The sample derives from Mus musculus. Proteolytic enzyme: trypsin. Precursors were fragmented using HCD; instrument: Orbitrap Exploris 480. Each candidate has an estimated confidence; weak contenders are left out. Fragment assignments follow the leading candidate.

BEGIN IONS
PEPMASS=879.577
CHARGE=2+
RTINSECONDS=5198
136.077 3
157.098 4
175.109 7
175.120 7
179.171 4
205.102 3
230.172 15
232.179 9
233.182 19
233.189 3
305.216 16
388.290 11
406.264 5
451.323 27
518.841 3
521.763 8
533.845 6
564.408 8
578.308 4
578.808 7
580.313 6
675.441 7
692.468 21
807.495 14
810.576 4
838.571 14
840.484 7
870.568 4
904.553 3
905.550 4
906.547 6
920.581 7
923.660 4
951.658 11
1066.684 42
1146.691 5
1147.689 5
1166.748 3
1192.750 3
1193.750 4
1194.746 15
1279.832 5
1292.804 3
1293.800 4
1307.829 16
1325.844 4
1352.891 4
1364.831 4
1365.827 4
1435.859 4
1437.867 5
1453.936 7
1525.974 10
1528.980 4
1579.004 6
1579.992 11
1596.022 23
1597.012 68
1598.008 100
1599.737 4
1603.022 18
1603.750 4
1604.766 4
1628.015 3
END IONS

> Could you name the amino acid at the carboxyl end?
K, that is, lysine.

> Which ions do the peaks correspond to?
451.323 [y1+], 564.408 [y2+], 692.468 [y3+], 807.495 [y4+], 920.581 [y5+], 1352.891 [y6+], 406.264 [b1+], 838.571 [b2+], 951.658 [b3+], 1066.684 [b4+], 533.845 [b4++], 1194.746 [b5+], 1307.829 [b6+], 675.441 [y3-NH3+], 810.576 [a2+], 923.660 [a3+], 1166.748 [a5+], 1279.832 [a6+], 870.568 [precursor-H2O++], 305.216 [tag ion]

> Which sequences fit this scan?
[+304.2071]-TK[+304.2071]IDQLK[+304.2071] (confidence 0.99)

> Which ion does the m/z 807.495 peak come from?
The ion at m/z 807.495 is y4+, corresponding to the last 4 residues (DQLK), charge 1+.

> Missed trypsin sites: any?
1, C-terminal to K2.

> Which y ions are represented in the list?
y1, y2, y3, y4, y5 and y6.